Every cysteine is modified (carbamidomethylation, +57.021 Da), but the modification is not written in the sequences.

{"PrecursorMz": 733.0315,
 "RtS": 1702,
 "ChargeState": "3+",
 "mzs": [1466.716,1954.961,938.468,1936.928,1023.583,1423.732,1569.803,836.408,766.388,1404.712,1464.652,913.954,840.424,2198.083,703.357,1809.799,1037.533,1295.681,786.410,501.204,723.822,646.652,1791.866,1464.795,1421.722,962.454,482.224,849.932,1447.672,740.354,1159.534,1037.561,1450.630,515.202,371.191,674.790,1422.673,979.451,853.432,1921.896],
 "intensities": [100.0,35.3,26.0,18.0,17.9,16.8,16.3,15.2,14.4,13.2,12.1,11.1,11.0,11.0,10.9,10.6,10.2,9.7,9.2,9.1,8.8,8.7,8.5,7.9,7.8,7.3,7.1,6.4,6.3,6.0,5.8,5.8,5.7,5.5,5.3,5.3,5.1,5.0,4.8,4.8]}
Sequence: EIQEQFQSGLVTAGERYNK
Estimated confidence: fairly high
Mods: none
Formula: C95H149N27O33
Mass error: -3.8 ppm
Bonds covered: 7 of 18
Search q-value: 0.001
Protein: DNA-directed RNA polymerase subunit beta' (rpoC, P0A8T8)
Protein positions: 663-681
Species: Escherichia coli
Stretches of unproven order: E1-I2, E4-Q5, F6-L10, T12-A13, G14-Y17, N18-K19
Peak annotations: b3 = 371.191, b4-18 = 482.224, y13-17^2 = 703.357, y6 = 766.388, y15-18^2 = 840.424, y16^2 = 913.954, y8 = 938.468, y9 = 1037.533, y13-18 = 1404.712, y14 = 1569.803, b17 = 1936.928, y17 = 1954.961

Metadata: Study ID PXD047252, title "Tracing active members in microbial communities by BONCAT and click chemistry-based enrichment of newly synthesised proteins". Species listed for the study: Saccharomyces cerevisiae and Escherichia coli str. K-12 substr. W3110. Sample details: extract: newly synthesised protein eluate (amino acid-blocked streptavidin beads). Protease: trypsin. Spectrometer: Bruker Daltonics timsTOF series.